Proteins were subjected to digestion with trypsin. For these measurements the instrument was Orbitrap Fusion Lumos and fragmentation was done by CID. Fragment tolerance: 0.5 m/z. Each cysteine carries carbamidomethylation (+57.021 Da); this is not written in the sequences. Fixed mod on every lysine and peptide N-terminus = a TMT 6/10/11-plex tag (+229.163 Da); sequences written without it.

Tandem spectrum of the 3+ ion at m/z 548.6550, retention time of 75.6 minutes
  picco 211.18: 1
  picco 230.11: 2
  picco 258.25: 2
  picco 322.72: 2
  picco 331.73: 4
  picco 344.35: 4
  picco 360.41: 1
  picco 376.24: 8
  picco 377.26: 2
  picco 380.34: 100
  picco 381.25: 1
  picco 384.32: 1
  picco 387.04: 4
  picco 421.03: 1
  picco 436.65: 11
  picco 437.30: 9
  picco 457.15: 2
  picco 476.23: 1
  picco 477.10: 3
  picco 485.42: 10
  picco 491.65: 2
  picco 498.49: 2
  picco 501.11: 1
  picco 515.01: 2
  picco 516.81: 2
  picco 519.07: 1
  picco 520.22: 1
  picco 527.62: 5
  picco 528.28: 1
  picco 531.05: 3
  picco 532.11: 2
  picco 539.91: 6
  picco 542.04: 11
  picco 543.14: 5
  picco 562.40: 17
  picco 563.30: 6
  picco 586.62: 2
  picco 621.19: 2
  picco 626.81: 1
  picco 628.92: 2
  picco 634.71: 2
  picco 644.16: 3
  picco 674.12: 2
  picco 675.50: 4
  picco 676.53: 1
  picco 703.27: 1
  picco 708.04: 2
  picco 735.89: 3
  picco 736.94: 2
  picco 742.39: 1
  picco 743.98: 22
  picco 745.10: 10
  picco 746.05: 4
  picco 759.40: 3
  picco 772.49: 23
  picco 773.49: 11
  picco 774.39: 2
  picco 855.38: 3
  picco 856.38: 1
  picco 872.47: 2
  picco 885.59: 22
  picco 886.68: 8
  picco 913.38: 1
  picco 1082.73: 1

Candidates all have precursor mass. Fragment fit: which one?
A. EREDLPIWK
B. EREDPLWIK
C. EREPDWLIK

A = EREDLPIWK.

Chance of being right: 99%
Peak assignments: 376.24: y1+, 562.40: y2+, 675.50: y3+, 772.49: y4+, 387.04: y4++, 885.59: y5+, 258.25: b2++, 759.40: b4+, 380.34: b4++, 436.65: b5++, 485.42: b6++, 542.04: b7++, 377.26: y1+ 13C, 563.30: y2+ 13C, 676.53: y3+ 13C, 773.49: y4+ 13C, 886.68: y5+ 13C